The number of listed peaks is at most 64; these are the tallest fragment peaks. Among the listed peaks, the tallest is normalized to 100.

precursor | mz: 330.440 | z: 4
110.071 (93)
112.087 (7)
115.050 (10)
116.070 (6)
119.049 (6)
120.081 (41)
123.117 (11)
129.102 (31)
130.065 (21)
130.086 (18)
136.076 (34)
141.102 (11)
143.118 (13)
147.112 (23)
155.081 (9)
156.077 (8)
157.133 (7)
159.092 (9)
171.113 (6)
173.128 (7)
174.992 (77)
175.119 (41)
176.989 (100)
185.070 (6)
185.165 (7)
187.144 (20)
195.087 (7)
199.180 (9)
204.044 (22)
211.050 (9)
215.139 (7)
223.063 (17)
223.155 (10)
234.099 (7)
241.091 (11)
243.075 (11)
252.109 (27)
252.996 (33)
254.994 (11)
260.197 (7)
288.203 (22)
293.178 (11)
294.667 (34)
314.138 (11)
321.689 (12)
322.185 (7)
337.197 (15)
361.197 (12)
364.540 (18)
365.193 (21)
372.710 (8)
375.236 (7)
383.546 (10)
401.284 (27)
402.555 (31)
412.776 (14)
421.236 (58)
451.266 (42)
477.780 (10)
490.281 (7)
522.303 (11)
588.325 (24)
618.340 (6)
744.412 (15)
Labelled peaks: {"H immonium": 110.071, "y7++": 421.236, "y3": 451.266, "y1": 175.119, "Y immonium": 136.076, "y4++": 294.667, "y11+++": 402.555, "int(GGH)": 252.109, "y4": 588.325, "y2": 288.203, "b4": 365.193, "y9+++": 364.540, "a4": 337.197, "y6": 744.412, "a2": 143.118, "y8++": 477.780, "y10+++": 383.546, "y6++": 372.710, "R-NH3 immonium": 112.087, "b2": 171.113}
Interpretation: IGGHLPGVHYIR (99%)
Modifications: none
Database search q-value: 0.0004
Precursor neutral mass: 1317.731 Da

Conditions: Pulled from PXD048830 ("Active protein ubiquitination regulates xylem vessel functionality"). Species sampled: Arabidopsis thaliana. For digestion, trypsin was used. The peptide ions were fragmented by HCD; the mass spectrometer was Q Exactive Plus.